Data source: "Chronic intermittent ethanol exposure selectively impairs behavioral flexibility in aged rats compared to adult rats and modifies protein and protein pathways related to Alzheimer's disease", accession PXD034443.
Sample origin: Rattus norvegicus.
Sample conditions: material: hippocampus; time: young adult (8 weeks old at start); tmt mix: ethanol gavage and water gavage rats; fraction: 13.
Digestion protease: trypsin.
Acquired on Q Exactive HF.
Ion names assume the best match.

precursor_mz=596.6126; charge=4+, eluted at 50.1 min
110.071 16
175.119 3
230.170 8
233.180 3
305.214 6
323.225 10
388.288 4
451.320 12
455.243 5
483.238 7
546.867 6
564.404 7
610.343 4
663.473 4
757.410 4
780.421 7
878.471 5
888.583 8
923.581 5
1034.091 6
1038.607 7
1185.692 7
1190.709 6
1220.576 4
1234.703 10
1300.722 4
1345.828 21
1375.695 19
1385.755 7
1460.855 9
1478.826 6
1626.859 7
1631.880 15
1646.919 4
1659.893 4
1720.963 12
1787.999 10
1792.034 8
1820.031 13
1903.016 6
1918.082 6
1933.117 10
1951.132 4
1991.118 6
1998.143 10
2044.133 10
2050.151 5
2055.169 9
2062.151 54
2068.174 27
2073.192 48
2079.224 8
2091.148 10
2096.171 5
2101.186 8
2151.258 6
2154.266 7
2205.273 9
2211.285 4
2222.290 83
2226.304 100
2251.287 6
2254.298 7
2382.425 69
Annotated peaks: 451.320 y1 +K[+304.2071], 564.404 y2 +I, 663.473 y3 +V, 888.583 y5 +PQ, 1345.828 y9, 1460.855 y10 +D, 1646.919 y12 +AD, 923.581 b3 +[+304.2071]-K[+304.2071]AD, 1038.607 b4 +D, 1720.963 b10, 1820.031 b11 +V, 1933.117 b12 +I, 1234.703 b6-NH3, 1478.826 b8-NH3, 1792.034 a11, 305.214 cleaved tag
Interpretation: [+304.2071]-K[+304.2071]ADDGRPFPQVIK[+304.2071]
ID confidence: very high, 99%
Modifications: a TMTpro tag on the N-terminus, a TMTpro tag on K1 and a TMTpro tag on K13; Backbone bonds with an ion: 7 of 12; Observed mass: 2382.421 Da; Cleavage: one end was not made by the enzyme; Order not fixed by the main ion series: A2-D3, G5-F8, P9-Q10